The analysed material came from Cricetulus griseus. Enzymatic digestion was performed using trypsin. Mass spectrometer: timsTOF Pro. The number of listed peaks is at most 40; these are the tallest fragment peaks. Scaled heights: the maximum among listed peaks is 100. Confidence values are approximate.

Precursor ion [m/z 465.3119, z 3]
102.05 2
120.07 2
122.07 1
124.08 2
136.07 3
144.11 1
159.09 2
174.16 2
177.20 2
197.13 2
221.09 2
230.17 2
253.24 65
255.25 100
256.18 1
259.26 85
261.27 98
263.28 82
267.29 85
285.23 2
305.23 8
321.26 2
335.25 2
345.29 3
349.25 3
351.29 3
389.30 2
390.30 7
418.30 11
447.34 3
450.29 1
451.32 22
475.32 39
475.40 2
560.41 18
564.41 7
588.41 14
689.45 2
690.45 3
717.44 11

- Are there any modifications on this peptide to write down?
  Yes, it bears a TMTpro tag on the N-terminus and a TMTpro tag on K7.

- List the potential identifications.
  [+304.2071]-IGIEIIK[+304.2071] (near certain)

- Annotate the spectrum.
  451.32 = y1+ +K[+304.2071]; 564.41 = y2+ +I; 418.30 = b1+ +[+304.2071]-I; 475.32 = b2+ +G; 588.41 = b3+ +I; 717.44 = b4+ +E; 390.30 = a1+; 560.41 = a3+; 689.45 = a4+; 102.05 = Imm-E

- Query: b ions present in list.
  b1, b2, b3 and b4.